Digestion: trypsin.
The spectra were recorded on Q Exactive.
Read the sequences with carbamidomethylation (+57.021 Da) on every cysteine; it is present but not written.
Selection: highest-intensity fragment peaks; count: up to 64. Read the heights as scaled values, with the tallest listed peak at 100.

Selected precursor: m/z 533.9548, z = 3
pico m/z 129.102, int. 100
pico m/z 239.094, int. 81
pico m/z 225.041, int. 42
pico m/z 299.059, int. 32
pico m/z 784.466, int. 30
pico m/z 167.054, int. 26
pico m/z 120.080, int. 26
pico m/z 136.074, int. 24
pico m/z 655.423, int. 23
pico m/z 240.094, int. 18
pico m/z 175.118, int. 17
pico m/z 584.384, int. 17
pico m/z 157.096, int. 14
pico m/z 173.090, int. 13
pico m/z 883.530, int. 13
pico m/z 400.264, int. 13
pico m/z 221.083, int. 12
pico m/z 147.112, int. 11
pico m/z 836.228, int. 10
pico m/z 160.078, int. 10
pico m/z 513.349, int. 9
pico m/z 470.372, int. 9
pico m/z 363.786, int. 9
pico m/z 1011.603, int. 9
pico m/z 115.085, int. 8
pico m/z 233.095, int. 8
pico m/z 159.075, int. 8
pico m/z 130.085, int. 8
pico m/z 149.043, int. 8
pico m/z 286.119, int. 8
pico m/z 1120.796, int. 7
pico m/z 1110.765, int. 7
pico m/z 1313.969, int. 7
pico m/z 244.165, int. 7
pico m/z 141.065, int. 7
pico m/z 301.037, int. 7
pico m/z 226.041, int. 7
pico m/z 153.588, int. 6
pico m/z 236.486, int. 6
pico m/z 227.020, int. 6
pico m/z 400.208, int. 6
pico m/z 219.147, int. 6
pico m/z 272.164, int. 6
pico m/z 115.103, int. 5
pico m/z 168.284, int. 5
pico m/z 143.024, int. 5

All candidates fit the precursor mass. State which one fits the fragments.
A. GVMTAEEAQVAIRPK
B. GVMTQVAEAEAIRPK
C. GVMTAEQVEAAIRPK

C fits best. Tally of matched b and y ions: 7 for A, 7 for B and 9 for C.

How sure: secure, 99%
Matched peaks:
147.112 → y1
244.165 → y2
400.264 → y3
513.349 → y4
584.384 → y5
655.423 → y6
784.466 → y7
883.530 → y8
157.096 → b2
130.085 → y1-NH3
129.102 → a2